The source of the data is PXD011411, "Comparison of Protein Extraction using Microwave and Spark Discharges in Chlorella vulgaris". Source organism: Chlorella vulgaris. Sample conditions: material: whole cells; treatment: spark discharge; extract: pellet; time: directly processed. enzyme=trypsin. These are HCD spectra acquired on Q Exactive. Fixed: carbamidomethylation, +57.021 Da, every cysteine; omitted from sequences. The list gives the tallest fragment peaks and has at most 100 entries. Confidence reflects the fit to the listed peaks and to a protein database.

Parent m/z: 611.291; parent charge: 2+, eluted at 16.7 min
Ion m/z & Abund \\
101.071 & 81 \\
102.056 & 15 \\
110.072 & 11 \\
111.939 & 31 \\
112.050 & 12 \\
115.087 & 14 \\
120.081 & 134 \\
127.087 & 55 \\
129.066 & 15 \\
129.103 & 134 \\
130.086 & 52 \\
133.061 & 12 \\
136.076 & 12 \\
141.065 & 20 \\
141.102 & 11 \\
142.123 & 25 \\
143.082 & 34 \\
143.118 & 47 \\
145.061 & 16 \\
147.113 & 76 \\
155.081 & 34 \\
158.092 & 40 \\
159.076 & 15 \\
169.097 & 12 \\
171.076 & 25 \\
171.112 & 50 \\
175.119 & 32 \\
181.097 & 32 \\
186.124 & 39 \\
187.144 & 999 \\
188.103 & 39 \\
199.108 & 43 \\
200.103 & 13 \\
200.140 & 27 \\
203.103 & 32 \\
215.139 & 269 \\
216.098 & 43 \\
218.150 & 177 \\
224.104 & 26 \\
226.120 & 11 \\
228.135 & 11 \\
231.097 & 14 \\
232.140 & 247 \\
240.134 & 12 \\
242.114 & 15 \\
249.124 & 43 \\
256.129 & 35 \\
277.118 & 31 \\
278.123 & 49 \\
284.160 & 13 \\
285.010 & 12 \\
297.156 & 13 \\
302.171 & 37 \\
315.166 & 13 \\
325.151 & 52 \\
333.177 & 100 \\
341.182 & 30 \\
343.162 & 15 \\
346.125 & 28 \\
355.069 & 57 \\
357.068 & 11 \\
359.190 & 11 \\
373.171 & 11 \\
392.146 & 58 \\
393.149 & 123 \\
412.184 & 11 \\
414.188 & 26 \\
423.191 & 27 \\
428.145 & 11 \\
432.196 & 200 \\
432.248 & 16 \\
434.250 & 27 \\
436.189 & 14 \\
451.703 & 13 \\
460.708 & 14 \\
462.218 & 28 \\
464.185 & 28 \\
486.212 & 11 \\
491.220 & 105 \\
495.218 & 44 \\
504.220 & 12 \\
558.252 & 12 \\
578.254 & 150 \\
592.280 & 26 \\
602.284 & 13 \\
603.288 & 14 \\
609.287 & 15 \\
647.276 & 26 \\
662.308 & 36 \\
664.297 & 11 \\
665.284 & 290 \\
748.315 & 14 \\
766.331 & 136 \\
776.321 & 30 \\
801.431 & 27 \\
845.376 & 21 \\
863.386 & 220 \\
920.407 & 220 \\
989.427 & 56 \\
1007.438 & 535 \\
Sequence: TLSGPTSSGSDGR
Confidence in the match: 99%
PTMs: none | Elemental formula: C47H80N16O22 | Share of listed intensity explained: 66% | Bond coverage: 9 of 12 | Taxon: Chlorella vulgaris | Order not fixed by the main ion series: T1-L2, G9-D11
Ions assigned:
int GP-CO: 127.087
int SG: 145.061
int GP: 155.081
y1-NH3: 158.092
int PT-CO: 171.112
y1: 175.119
int PT-H2O: 181.097
a2: 187.144
int PT: 199.108
b2: 215.139
int SGP-H2O: 224.104
y2: 232.140
int SGP: 242.114
int GPT: 256.129
b3-H2O: 284.160
b3: 302.171
b4-H2O: 341.182
int SGPT: 343.162
b4: 359.190
int PTSS: 373.171
y9-H2O++: 423.191
y9++: 432.196
y10-H2O++: 451.703
y10++: 460.708
y5: 491.220
y11-H2O++: 495.218
y11++: 504.220
y6: 578.254
precursor-H2O++: 602.284
y7-H2O: 647.276
y7: 665.284
y8-H2O: 748.315
y8: 766.331
y9-H2O: 845.376
y9: 863.386
y10: 920.407
y11-H2O: 989.427
y11: 1007.438